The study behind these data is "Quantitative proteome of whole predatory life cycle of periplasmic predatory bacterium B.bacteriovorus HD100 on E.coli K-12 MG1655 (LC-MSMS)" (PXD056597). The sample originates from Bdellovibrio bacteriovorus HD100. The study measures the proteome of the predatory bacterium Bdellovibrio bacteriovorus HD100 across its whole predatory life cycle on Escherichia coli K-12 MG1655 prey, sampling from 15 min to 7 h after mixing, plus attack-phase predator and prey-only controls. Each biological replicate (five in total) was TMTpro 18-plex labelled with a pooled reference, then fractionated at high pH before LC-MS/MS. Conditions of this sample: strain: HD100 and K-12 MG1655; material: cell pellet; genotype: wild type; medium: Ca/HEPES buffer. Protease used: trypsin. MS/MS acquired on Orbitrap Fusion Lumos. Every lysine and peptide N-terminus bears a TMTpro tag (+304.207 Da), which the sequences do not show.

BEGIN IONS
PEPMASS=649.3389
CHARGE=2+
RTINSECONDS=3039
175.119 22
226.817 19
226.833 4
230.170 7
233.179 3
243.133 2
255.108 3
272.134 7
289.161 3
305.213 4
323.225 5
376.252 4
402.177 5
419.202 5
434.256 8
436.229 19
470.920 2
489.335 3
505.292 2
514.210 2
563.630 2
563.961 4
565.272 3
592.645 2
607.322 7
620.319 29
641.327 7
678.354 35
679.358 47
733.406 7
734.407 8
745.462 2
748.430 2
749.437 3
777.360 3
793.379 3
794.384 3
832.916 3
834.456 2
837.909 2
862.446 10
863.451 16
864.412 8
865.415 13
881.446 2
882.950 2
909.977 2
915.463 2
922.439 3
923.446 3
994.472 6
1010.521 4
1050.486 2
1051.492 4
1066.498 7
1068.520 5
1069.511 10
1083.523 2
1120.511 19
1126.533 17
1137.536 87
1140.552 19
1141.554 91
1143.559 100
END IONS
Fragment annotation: 175.119 = y1 | 289.161 = y2 | 436.229 = y3 | 565.272 = y4 | 678.354 = y5 | 793.379 = y6 | 864.412 = y7 | 434.256 = b1 | 505.292 = b2 | 620.319 = b3 | 733.406 = b4 | 862.446 = b5 | 272.134 = y2-NH3 | 419.202 = y3-NH3 | 834.456 = a5 | 305.213 = cleaved tag | 794.384 = y6 isotope
Call: EADIEFNR, probability 99%
Mods: only the fixed ones; Molecular formula: C50[13C]7H89N13[15N]2O19; Mass error: -0.2 ppm; Explained intensity: 23%; From protein: Uncharacterized protein (Bd2738, Q6MJN4); Location: 152-159; Observed mass: 1296.663 Da; Residues the ladder does not order: none